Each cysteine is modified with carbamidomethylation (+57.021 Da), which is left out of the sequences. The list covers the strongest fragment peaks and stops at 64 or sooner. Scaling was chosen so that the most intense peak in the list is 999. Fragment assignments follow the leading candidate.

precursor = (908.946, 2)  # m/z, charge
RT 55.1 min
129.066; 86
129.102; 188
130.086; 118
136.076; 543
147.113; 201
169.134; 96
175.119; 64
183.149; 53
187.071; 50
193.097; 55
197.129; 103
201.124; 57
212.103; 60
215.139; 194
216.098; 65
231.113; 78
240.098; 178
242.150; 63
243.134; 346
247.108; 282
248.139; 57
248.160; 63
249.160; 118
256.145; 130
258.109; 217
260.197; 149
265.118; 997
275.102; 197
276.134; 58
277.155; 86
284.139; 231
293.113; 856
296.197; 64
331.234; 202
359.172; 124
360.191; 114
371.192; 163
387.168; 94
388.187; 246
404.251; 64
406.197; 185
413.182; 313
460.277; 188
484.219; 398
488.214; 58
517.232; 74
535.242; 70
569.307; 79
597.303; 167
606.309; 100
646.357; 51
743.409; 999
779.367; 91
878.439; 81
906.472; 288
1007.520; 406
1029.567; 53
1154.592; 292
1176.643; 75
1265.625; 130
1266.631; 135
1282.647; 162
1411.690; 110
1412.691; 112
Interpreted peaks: {"y1 +K": 147.113, "y2 +L": 260.197, "y3 +A": 331.234, "y4 +E": 460.277, "y5 +W": 646.357, "y6 +P": 743.409, "y7 +Y": 906.472, "y8 +T": 1007.520, "y9 +F": 1154.592, "y10 +Q": 1282.647, "y11 +E": 1411.690, "b2 +EY": 293.113, "b3 +L": 406.197, "b4 +E": 535.242, "y1-H2O": 129.102, "y1-NH3": 130.086, "y10-NH3": 1265.625, "b2-H2O": 275.102, "b3-H2O": 388.187, "b4-H2O": 517.232, "a2": 265.118, "int(LE-CO)": 215.139, "int(EQ-H2O)": 240.098, "int(LE)": 243.134, "int(QF-CO)": 248.139, "int(YL-CO)": 249.160, "int(PW-CO)": 256.145, "int(EQ)": 258.109, "int(QF)": 276.134, "int(YL)": 277.155, "int(PW)": 284.139, "int(LEQ)": 371.192, "int(WEA)": 387.168, "int(PWE)": 413.182, "int(PWEA)": 484.219, "int(PWEAL)": 597.303, "imm(Y)": 136.076, "y10-NH3 isotope": 1266.631, "y11 isotope": 1412.691}
Peptide candidates:
1. EYLEQFTYPWEALK - confident, 99%
Mods: none
Calculated monoisotopic mass: 1815.8720 Da
Matched intensity: 82%
Bond coverage: 12 of 13
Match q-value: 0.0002
Observed mass: 1815.877 Da

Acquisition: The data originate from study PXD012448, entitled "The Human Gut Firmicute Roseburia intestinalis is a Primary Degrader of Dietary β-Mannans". Species of origin: Roseburia intestinalis L1-82. Experimental condition: strain: L1-82; genome: PRJNA30005; medium: YCFA with 0.5% acetylated galactoglucomannan; time: mid-exponential phase. The digestion used trypsin. Fragmentation: HCD; instrument: Q Exactive.